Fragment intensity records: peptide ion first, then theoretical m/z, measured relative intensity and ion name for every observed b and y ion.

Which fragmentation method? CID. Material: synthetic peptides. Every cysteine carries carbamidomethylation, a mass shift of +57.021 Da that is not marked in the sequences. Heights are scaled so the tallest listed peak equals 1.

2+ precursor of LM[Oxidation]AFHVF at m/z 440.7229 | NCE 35
166.086	0.100 "y1"
261.127	0.290 "b2"
265.155	0.150 "y2"
308.649	0.220 "b5(2+)"
310.663	0.020 "y5(2+)"
332.164	0.090 "b3"
358.183	0.520 "b6(2+)"
384.181	0.160 "y6(2+)"
402.214	0.110 "y3"
479.232	0.020 "b4"
549.282	0.120 "y4"
616.291	0.430 "b5"
620.319	1.000 "y5"
715.360	0.160 "b6"
767.354	0.150 "y6"

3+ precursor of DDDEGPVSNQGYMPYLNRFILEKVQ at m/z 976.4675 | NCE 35
346.088	0.020 "b3"
475.131	0.020 "b4"
503.282	0.010 "y4"
532.152	0.030 "b5"
573.835	0.030 "y9(2+)"
616.366	0.030 "y5"
630.377	0.040 "y10(2+)"
711.909	0.010 "y11(2+)"
728.273	0.080 "b7"
729.451	0.040 "y6"
760.435	0.470 "y12(2+)"
815.305	0.040 "b8"
825.955	0.300 "y13(2+)"
876.519	0.020 "y7"
907.487	0.080 "y14(2+)"
929.348	0.020 "b9"
935.998	0.270 "y15(2+)"
1000.027	0.100 "y16(2+)"
1057.407	0.330 "b10"
1100.565	1.000 "y18(2+)"
1150.099	0.040 "y19(2+)"
1198.625	0.420 "y20(2+)"
1213.060	0.010 "b21(2+)"
1227.136	0.460 "y21(2+)"
1259.747	0.020 "y10"
1277.492	0.050 "b12"
1291.657	0.030 "y22(2+)"
1341.629	0.020 "b23(2+)"
1349.171	0.010 "y23(2+)"
1391.163	0.040 "b24(2+)"
1408.532	0.040 "b13"

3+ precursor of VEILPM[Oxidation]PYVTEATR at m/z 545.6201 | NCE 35
175.119	0.042 "y1"
229.118	0.337 "b2"
276.167	0.095 "y2"
289.151	0.042 "y5(2+)"
338.685	0.042 "y6(2+)"
342.202	0.179 "b3"
347.204	0.158 "y3"
420.217	0.021 "y7(2+)"
455.286	0.474 "b4"
468.743	1.000 "y8(2+)"
476.246	0.126 "y4"
552.339	0.147 "b5"
577.294	0.653 "y5"
590.787	0.474 "y10(2+)"
647.329	0.168 "y11(2+)"
676.362	0.610 "y6"
699.375	0.768 "b6"
703.871	0.484 "y12(2+)"
768.392	0.063 "y13(2+)"
796.427	0.021 "b7"
839.426	0.305 "y7"
936.479	0.674 "y8"
959.491	0.105 "b8"
1058.559	0.053 "b9"

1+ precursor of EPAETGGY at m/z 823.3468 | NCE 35
239.103	0.075 "y2"
296.124	0.050 "y3"
298.140	0.075 "b3"
397.172	1.000 "y4"
427.182	0.150 "b4"
526.214	0.425 "y5"
528.230	0.250 "b5"
585.251	0.250 "b6"
597.251	0.500 "y6"
642.273	0.650 "b7"
694.304	0.075 "y7"

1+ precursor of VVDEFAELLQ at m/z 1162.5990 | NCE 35
590.282	0.010 "b5"
661.319	0.020 "b6"
790.362	0.100 "b7"
903.446	0.530 "b8"
1016.530	1.000 "b9"

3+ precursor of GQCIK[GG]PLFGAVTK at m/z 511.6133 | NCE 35
186.087	0.090 "b2"
248.160	0.010 "y2"
311.682	0.070 "y6(2+)"
346.118	0.110 "b3"
347.229	0.030 "y3"
351.174	0.280 "b5(2+)"
368.224	0.130 "y7(2+)"
399.700	0.020 "b6(2+)"
416.750	1.000 "y8(2+)"
418.266	0.050 "y4"
456.242	0.130 "b7(2+)"
459.202	0.160 "b4"
475.287	0.260 "y5"
529.776	0.040 "b8(2+)"
537.819	0.380 "y9(2+)"
558.287	0.010 "b9(2+)"
594.361	0.170 "y10(2+)"
622.356	0.360 "y6"
643.340	0.020 "b11(2+)"
674.376	0.550 "y11(2+)"
701.340	0.380 "b5"
735.440	0.060 "y7"
832.493	0.530 "y8"
911.477	0.010 "b7"

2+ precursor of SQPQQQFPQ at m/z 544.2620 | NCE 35
216.098	0.047 "b2"
244.129	0.672 "y2"
313.151	0.016 "b3"
391.198	1.000 "y3"
441.209	0.141 "b4"
519.256	0.188 "y4"
569.268	0.172 "b5"
647.315	0.156 "y5"
697.326	0.828 "b6"
775.373	0.031 "y6"
844.395	0.797 "b7"
872.426	0.109 "y7"
941.448	0.438 "b8"